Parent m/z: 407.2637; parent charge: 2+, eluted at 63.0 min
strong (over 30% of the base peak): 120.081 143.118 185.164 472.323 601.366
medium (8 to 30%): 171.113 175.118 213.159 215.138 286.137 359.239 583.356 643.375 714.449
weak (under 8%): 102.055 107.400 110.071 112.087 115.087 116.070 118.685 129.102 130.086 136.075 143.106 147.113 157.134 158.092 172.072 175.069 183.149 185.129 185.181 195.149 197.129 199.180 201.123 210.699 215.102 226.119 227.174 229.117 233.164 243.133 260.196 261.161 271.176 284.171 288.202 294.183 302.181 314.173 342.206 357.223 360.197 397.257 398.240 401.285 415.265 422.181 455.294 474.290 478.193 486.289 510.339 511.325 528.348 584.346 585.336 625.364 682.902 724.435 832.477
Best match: VLEIAIR
Match probability: 0.99
PTMs: none
Molecular formula: C37H68N10O10
Mass error: +1.1 ppm
Cleavages seen: 6 of 6
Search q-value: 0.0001
From protein: 3,4-dihydroxy-2-butanone kinase (AXG93_3415s1380, A0A176WEB1)
Organism: Marchantia polymorpha
Neutral mass: 812.513 Da
Order not fixed by the main ion series: none
Annotated peaks: 175.118 y1 | 288.202 y2 | 359.239 y3 | 472.323 y4 | 601.366 y5 | 714.449 y6 | 213.159 b2 | 158.092 y1-17 | 271.176 y2-17 | 583.356 y5-18 | 195.149 b2-18 | 185.164 a2 | 157.134 int IA-28 | 185.129 int IA | 215.138 int LE-28 | 243.133 int LE | 314.173 int EIA | 102.055 E immonium | 112.087 R-17 immonium

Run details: Sample from Marchantia polymorpha. The sample: run type: fraction series; material: thallus with rhizoids; pooled conditions: Tak-1, Tak-2, Mpfer-1, Mpmri-1; extract: strong cation exchange fractionation; fraction: SCX fraction 7. Proteins were digested with trypsin. Note that the data were acquired on Q Exactive Plus with HCD fragmentation.